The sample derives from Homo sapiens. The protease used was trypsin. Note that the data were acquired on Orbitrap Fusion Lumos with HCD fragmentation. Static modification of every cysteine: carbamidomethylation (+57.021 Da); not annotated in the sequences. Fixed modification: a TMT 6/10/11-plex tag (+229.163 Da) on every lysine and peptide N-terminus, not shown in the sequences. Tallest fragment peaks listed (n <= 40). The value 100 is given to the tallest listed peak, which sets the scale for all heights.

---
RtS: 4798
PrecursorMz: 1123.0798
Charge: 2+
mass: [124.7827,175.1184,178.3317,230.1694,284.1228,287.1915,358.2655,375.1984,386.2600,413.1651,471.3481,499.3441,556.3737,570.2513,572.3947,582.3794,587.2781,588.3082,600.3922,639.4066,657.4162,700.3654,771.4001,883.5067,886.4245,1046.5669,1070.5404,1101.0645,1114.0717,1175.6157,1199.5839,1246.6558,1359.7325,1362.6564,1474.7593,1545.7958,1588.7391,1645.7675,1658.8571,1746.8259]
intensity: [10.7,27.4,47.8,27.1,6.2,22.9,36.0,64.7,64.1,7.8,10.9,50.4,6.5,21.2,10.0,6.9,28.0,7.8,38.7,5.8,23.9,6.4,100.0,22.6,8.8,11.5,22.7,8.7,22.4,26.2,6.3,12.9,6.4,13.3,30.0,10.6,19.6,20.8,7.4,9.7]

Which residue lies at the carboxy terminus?
That is arginine (R).

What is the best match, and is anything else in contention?
GVLTGPEYEALDALPDAER (near certain, 99%)

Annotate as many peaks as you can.
771.40 is y(7) | 375.20 is y(3) | 386.26 is b(2) | 499.34 is b(3) | 600.39 is b(4) | 358.27 is a(2) | 1474.76 is b(12) | 587.28 is y(5) | 175.12 is y(1) | 230.17 is whole tag | 1175.62 is b(9) | 657.42 is b(5) | 287.19 is b(1) | 1070.54 is y(10) | 883.51 is b(7) | 1114.07 is precursor-H2O^2+ | 570.25 is y(5)-NH3 | 1645.77 is y(15) | 1588.74 is y(14) | 1362.66 is y(12) | 1246.66 is b(10) | 1046.57 is b(8) | 471.35 is a(3) | 1545.80 is b(13) | 572.39 is a(4) | 1746.83 is y(16) | 886.42 is y(8) | 413.17 is int(PDAE) | 582.38 is b(4)-H2O | 1359.73 is b(11) | 700.37 is y(6) | 1199.58 is y(11) | 284.12 is int(GPE) | 639.41 is b(5)-H2O

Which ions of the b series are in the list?
b1, b2, b3, b4, b5, b7, b8, b9, b10, b11, b12 and b13.

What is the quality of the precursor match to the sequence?
Calculated m/z: 1123.0811; error: -1.2 ppm.

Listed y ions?
y1, y3, y5, y6, y7, y8, y10, y11, y12, y14, y15 and y16.